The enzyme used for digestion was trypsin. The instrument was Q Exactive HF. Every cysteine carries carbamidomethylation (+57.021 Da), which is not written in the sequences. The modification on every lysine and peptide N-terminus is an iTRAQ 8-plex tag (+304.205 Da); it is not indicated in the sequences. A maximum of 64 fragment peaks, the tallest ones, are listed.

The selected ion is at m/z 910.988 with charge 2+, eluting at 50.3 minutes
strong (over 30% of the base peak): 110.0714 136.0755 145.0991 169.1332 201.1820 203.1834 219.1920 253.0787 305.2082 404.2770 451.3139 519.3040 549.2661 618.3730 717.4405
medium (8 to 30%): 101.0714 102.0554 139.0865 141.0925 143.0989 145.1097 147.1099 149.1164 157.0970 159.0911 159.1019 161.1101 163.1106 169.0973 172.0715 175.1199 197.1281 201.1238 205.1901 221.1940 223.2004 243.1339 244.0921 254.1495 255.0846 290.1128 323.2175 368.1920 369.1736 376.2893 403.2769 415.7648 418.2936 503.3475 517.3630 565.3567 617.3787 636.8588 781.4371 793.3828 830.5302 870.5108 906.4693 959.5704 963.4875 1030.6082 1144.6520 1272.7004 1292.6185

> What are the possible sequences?
VDVVLEANQPVGNY
Assignment confidence: 99%
Next best: -

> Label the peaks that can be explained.
* 549.2661 = y(5)
* 404.2770 = b(1)
* 519.3040 = b(2)
* 618.3730 = b(3)
* 717.4405 = b(4)
* 830.5302 = b(5)
* 959.5704 = b(6)
* 1030.6082 = b(7)
* 1144.6520 = b(8)
* 1272.7004 = b(9)
* 376.2893 = a(1)
* 254.1495 = int(PVG)
* 368.1920 = int(PVGN)
* 101.0714 = imm. Q
* 102.0554 = imm. E
* 136.0755 = imm. Y